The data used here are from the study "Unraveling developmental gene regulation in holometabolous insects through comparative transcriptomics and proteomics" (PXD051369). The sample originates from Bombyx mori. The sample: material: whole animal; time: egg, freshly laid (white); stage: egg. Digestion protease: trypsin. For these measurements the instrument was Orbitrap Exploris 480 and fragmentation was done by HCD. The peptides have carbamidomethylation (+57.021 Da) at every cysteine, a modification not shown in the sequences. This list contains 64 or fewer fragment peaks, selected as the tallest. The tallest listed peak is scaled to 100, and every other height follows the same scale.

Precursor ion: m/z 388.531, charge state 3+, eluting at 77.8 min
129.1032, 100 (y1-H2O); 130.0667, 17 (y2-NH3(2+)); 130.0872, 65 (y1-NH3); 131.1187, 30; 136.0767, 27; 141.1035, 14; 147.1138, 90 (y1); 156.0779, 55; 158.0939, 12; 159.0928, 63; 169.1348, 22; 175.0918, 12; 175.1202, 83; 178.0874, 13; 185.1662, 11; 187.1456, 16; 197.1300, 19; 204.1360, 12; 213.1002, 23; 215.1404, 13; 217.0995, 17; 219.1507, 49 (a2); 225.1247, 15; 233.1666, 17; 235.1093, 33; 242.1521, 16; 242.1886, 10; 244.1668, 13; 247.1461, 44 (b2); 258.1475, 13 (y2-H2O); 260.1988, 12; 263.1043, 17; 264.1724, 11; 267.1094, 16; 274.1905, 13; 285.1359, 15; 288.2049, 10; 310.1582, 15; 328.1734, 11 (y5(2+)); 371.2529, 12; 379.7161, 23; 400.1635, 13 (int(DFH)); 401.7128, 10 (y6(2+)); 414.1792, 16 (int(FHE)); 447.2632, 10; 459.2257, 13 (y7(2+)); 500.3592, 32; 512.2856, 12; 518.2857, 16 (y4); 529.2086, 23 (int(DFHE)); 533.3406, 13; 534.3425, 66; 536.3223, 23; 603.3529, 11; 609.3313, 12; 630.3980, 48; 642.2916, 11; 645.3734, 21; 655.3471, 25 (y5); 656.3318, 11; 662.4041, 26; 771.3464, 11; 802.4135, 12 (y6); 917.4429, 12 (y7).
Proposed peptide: VFDFHELEK
Confidence in the match: 0.99
Other contenders: none
Modifications: none
Chemical formula: C55H78N12O16
Explained intensity: 35%
Cleavages seen: 5 of 8
Stretches of unproven order: V1-F2, E6-E8